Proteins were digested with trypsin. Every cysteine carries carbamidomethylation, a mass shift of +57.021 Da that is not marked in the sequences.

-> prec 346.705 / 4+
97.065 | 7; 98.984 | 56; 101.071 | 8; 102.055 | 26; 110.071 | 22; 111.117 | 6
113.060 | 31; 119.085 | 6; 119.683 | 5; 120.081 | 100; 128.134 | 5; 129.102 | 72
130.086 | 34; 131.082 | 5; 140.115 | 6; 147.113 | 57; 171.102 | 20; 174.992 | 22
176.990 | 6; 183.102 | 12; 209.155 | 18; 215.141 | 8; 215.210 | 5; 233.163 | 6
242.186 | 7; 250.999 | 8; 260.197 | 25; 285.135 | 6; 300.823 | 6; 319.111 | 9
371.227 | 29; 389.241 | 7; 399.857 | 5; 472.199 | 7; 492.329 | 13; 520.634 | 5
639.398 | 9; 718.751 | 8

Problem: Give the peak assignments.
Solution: 147.113 (y1), 260.197 (y2), 389.241 (y3), 242.186 (b2), 492.329 (b4), 639.398 (b5), 129.102 (y1-H2O), 130.086 (y1-NH3), 371.227 (y3-H2O), 285.135 (int HF), 101.071 (imm(Q)), 102.055 (imm(E)), 110.071 (imm(H)), 120.081 (imm(F))

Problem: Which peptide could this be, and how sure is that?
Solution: KLIHFLQDELK
Assignment confidence: 99%

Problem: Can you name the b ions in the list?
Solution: b2, b4 and b5.